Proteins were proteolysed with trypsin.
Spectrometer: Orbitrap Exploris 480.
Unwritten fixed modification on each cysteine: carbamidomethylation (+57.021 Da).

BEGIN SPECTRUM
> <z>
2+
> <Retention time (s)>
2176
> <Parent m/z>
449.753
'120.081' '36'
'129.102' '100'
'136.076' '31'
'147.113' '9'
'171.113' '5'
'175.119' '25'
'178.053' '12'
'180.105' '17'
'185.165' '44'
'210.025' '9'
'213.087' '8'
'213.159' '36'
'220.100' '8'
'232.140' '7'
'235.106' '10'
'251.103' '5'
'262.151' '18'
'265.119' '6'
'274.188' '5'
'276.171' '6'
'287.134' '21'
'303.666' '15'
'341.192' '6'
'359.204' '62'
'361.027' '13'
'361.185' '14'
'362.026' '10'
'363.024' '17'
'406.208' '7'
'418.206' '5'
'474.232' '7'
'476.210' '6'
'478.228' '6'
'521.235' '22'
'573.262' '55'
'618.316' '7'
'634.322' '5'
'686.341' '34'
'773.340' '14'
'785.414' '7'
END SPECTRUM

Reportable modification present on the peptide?
No, nothing to report.

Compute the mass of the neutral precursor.
Mass (neutral) 897.491 Da, computed as (m/z − 1.00728) × 2.

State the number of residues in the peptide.
Peptide length = 8 residues.

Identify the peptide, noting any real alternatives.
- IVLPDEGR (secure, 99%)

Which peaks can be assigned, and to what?
m/z 175.119: y1+
m/z 185.165: a2+
m/z 213.159: b2+
m/z 232.140: y2+
m/z 287.134: y5++
m/z 361.185: y3+
m/z 476.210: y4+
m/z 573.262: y5+
m/z 686.341: y6+
m/z 785.414: y7+

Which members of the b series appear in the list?
b2.